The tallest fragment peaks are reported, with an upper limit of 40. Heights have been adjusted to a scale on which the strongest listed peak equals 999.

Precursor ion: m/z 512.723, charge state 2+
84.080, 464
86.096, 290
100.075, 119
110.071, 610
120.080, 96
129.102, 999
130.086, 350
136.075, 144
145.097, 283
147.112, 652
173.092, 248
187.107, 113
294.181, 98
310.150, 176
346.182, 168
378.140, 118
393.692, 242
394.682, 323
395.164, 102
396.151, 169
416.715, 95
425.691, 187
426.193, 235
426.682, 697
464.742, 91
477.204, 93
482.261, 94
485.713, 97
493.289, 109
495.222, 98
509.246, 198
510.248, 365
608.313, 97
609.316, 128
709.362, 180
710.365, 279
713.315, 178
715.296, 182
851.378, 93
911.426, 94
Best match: ATHEEM(+31.99)FK (prob. 90%)
Elemental formula: C43H65N11O16S; Measured neutral mass: 1023.431 Da; Order not fixed by the main ion series: E4-M6
Annotation: 84.080 -> imm K-NH3, 110.071 -> imm H, 120.080 -> imm F, 129.102 -> y1-H2O, 130.086 -> y1-NH3, 145.097 -> a2, 147.112 -> y1, 173.092 -> b2, 294.181 -> y2, 310.150 -> b3, 378.140 -> internal HEE-H2O, 396.151 -> internal HEE, 426.682 -> y6^2+, 477.204 -> y7^2+, 715.296 -> y5

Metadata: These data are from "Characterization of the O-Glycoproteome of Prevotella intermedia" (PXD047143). This one is from Prevotella intermedia ATCC 25611 = DSM 20706. Experimental condition: strain: ATCC 25611. Digestion was done with trypsin. MS/MS acquired on Orbitrap Fusion Lumos.